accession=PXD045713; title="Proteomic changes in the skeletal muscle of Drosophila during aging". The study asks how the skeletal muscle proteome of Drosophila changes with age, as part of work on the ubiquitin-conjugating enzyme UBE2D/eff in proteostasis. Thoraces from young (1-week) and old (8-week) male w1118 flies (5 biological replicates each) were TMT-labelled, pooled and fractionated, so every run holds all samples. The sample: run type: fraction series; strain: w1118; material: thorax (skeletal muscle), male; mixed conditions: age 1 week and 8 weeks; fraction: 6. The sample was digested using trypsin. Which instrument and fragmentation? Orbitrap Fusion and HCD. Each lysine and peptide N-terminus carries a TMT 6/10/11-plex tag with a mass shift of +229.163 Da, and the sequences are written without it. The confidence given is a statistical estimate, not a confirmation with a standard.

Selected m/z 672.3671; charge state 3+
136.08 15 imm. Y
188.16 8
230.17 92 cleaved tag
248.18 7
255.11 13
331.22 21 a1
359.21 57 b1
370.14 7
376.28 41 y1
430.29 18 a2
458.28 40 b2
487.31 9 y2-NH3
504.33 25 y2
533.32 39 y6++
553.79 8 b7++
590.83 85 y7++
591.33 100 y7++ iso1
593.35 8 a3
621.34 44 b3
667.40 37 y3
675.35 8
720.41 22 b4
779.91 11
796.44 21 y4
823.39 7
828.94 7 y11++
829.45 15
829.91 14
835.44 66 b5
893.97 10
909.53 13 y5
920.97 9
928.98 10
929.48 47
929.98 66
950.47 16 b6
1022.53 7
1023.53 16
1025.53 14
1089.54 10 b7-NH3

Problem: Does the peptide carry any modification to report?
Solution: Nope.

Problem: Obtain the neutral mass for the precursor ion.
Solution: The m/z less the proton mass (1.00728), all multiplied by 3, is 2014.079 Da.

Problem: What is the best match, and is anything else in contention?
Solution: EVYVDDRLEYQK
Assignment confidence: near certain

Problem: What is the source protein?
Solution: Contactin (Cont, Q9VN14), residues 403 to 414 (not unique: other genes encoding it, 1).

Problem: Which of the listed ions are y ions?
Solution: y1, y2, y3, y4, y5, y6, y7 and y11.

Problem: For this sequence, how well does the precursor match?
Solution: The error is +0.9 ppm relative to the theoretical m/z of 672.3665.

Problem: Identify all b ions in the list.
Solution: b1, b2, b3, b4, b5, b6 and b7.